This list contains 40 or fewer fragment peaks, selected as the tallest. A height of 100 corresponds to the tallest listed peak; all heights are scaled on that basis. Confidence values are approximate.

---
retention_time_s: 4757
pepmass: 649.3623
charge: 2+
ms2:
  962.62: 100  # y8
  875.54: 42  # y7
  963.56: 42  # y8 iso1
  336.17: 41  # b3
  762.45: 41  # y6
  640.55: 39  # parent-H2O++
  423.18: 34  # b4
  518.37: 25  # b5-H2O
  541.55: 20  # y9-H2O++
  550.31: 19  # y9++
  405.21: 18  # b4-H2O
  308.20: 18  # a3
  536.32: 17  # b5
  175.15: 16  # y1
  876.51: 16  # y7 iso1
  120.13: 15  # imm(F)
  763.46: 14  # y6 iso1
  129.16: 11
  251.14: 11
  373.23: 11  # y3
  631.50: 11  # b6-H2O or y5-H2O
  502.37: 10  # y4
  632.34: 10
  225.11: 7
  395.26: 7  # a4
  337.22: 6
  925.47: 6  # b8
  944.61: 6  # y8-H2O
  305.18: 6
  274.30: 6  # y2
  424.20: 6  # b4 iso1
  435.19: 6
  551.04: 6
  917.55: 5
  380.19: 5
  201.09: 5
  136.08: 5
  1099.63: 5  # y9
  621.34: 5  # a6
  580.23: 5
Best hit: [+27.9949]-GLHSLIFEVVR (fairly confident)
Mods: formylation on the N-terminus; Elemental formula: C60H96N16O16; Matched intensity: 87%; Bonds covered: 8 of 10; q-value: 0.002; Neutral mass: 1296.710 Da; Residues the ladder does not order: G1-L2, I6-F7

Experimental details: The specimen is from Homo sapiens. Sample details: material: skeletal muscle biopsy; clinical group: healthy (no neuromuscular disorder); extract: whole tissue protein lysate, tryptic digest. Digest: trypsin. MS/MS on Orbitrap Fusion Lumos, fragmentation by HCD. Fragments were measured at unit resolution, so match them within 0.5 m/z.